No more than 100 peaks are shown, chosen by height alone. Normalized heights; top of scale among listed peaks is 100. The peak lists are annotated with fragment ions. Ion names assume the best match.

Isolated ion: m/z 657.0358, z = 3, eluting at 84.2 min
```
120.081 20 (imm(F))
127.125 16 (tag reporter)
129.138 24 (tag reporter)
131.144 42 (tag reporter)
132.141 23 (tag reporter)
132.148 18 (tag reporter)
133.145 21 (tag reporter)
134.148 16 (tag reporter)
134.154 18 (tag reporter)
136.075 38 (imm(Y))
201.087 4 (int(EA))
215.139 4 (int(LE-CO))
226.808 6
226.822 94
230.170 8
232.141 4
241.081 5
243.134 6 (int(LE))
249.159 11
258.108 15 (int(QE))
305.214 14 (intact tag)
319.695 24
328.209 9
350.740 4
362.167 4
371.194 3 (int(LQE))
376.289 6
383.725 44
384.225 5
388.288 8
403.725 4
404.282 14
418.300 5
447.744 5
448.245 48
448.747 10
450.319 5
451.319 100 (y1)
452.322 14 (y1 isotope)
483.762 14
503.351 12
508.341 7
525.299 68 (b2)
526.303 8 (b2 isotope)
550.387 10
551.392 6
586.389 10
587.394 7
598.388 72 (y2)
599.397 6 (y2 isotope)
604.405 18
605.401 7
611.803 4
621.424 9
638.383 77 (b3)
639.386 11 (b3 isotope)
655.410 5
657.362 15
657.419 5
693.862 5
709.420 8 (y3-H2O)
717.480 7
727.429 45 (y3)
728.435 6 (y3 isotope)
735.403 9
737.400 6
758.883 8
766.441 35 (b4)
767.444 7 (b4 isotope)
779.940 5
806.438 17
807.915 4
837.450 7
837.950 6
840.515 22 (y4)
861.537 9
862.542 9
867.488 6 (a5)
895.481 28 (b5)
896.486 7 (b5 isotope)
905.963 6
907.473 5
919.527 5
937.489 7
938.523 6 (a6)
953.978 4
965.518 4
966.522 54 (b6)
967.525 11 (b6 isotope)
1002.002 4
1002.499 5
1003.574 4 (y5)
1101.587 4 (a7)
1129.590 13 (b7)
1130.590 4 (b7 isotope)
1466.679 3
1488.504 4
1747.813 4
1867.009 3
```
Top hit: (+304.21)-GYLQEAYLEFK(+304.21) - very strong, 99%
Modifications: a TMTpro tag on the N-terminus and a TMTpro tag on K11
Error: +0.1 ppm
Bond coverage: 9 of 10
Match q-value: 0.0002
Protein: Porin domain-containing protein (Bd3157, Q6MIJ8)
Location: 79-89
Protein's organism: Bdellovibrio bacteriovorus

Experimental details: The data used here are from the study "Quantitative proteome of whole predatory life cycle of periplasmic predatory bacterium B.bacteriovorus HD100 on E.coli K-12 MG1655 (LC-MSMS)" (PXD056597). Source species: Bdellovibrio bacteriovorus HD100. Sample details: strain: HD100 and K-12 MG1655; material: cell pellet; genotype: wild type; medium: Ca/HEPES buffer. Peptides were generated by digestion with trypsin. Data were collected on Orbitrap Fusion Lumos.